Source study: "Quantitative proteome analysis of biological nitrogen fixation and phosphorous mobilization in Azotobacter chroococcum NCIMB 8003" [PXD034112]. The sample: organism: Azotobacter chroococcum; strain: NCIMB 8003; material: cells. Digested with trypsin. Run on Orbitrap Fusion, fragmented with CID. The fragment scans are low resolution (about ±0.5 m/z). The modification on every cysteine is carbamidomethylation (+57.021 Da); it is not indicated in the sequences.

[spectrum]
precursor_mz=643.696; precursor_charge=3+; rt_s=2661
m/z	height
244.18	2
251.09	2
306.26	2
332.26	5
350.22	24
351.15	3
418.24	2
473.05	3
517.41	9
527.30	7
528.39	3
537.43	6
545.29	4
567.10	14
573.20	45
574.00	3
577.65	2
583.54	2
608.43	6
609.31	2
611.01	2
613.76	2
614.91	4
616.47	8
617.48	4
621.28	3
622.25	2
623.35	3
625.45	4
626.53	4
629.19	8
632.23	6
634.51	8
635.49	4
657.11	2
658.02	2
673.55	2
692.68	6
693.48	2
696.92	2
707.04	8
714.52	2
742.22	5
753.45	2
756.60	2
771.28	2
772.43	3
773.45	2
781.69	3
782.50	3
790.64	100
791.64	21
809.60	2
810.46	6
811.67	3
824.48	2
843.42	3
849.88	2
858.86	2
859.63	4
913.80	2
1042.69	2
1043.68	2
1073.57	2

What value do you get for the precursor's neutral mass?
1928.066 Da, from (m/z − 1.00728) × 3.

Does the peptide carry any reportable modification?
No, none to report.

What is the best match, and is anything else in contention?
VLHPVAGNSMLGHVVATAR
ID confidence: very high, 99%

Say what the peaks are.
790.64 (y16(2+)) | 573.20 (y17(3+)) | 350.22 (b3) | 567.10 (y17-18(3+)) | 517.41 (y5) | 616.47 (y6) | 707.04 (b14(2+)) | 692.68 (y14(2+)) | 810.46 (y8) | 332.26 (b3-18) | 742.22 (y15(2+)) | 351.15 (b3 iso1) | 756.60 (b15(2+)) | 753.45 (y7)